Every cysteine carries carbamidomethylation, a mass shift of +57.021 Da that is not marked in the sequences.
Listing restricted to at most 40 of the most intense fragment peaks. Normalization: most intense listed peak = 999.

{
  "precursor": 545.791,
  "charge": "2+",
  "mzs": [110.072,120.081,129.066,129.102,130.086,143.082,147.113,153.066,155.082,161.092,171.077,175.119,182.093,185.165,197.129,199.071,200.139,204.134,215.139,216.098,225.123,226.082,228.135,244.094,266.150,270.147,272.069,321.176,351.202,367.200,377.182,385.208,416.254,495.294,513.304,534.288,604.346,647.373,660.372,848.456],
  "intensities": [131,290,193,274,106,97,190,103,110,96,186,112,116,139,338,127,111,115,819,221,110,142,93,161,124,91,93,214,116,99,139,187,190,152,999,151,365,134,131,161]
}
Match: NESLLNVSSK (95%)
Bond coverage: 5 of 9
Matched peaks:
* 147.113 = y1
* 321.176 = y3
* 534.288 = y5
* 647.373 = y6
* 244.094 = b2
* 129.102 = y1-H2O
* 130.086 = y1-NH3
* 226.082 = b2-H2O
* 216.098 = a2
Likely also present: EISTFPPATK (2+), giving y4 416.254, y5 513.304, y6 660.372, y8 848.456

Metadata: The study's record names Spodoptera frugiperda and Trichoplusia ni. Sample conditions: strain: Sf21; material: cells; extract: tryptic peptides, high pH reversed-phase prefractionated; method: MaxQuant Andromeda peak list, HCD FTMS. Digestion of the proteins employed trypsin. Note that fragments of known charge are reported as if singly charged.